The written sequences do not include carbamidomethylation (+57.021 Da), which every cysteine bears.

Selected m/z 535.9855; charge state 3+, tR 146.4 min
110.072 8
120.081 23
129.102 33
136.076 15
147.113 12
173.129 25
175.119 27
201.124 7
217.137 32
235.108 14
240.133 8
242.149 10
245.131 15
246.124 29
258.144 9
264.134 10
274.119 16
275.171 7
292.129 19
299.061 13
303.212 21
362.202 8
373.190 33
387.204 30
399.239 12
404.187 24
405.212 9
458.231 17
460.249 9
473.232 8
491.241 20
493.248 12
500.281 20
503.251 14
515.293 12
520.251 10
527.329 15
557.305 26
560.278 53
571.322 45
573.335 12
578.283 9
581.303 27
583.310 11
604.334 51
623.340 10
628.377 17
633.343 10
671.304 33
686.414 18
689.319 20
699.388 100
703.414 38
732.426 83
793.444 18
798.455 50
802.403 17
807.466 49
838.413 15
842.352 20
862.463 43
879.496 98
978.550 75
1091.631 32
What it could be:
#1 TVKWIVFKIENTK, probability 0.99
Formula: C77H124N18O19; Precursor mass error: +3.5 ppm; Protein: Actin depolymerizing factor ADF (ADF, O15902); Residues: 23-35; Protein's organism: Toxoplasma gondii; Observed mass: 1604.935 Da
Annotated peaks: y7 879.496 | y6 732.426 | y8 978.550 | y5 604.334 | y7-NH3 862.463 | y11++ 703.414 | y1-H2O 129.102 | y9 1091.631 | y4++ 246.124 | a2 173.129 | imm(F) 120.081 | y4 491.241 | b5 628.377 | int. VKWI 527.329 | int. WIV 399.239 | b4 515.293 | y1 147.113 | y4-H2O 473.232 | y3 362.202 | b2 201.124

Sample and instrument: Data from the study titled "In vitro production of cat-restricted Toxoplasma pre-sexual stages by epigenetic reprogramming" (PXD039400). The study's record names Homo sapiens and Toxoplasma gondii RH. Conditions of this sample: strain: RH AP2XII-1 mAID / AP2XI-2 mAID; material: infected human foreskin fibroblast cells; genotype: AP2XII-1 and AP2XI-2 conditional double knockdown (auxin-inducible degron); treatment: indole-3-acetic acid (AP2 depletion); time: 48 h; medium: DMEM with 10% fetal bovine serum. Digested with trypsin. The instrument was Q Exactive HF.